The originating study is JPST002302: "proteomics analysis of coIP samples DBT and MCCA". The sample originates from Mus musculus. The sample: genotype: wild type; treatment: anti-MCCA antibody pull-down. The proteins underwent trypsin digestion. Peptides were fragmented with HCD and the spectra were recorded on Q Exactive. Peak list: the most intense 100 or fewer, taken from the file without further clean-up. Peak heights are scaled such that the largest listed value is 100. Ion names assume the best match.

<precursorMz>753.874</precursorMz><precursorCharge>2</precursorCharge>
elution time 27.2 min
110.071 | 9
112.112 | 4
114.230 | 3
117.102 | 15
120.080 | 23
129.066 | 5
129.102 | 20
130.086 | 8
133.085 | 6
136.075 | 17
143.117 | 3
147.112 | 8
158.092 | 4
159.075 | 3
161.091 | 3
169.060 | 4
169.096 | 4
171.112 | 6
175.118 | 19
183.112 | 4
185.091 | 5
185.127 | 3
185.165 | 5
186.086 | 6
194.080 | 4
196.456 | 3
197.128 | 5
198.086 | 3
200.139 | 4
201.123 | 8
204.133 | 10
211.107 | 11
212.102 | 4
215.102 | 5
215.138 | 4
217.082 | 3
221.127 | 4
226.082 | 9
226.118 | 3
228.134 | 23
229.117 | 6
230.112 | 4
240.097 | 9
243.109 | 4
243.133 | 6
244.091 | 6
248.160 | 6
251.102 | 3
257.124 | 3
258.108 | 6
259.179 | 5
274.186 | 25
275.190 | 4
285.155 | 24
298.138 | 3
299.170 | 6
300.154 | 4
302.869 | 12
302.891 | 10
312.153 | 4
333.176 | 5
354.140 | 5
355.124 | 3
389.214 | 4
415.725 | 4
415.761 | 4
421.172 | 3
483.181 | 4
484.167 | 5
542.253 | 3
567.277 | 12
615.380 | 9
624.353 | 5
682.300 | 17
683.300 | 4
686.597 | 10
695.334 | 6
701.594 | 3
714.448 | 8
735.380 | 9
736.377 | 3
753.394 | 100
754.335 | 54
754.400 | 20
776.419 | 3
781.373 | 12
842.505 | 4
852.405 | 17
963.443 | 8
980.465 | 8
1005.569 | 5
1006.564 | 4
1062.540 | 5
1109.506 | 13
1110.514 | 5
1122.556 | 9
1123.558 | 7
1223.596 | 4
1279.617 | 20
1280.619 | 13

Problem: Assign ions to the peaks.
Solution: 285.16: b3 | 120.08: F immonium | 228.13: b2 | 129.10: y1-H2O | 1279.62: y12 | 852.41: y8 | 682.30: y6 | 1280.62: y12 13C | 1109.51: y10 | 781.37: y7 | 567.28: y5 | 211.11: b2-NH3 | 204.13: y2 | 130.09: y1-NH3 | 147.11: y1 | 980.47: y9 | 963.44: y9-NH3 | 695.33: y13-H2O 2+ | 299.17: internal QGL | 1110.51: y10 13C | 333.18: y3 | 683.30: y6 13C | 200.14: a2 | 300.15: internal GLE | 421.17: internal SFEG

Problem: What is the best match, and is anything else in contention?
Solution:
1) VQGLEQAVDSFEGK | very high

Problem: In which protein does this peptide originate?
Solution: BAG family molecular chaperone regulator 3 (Bag3, Q9JLV1), residues 437 to 450.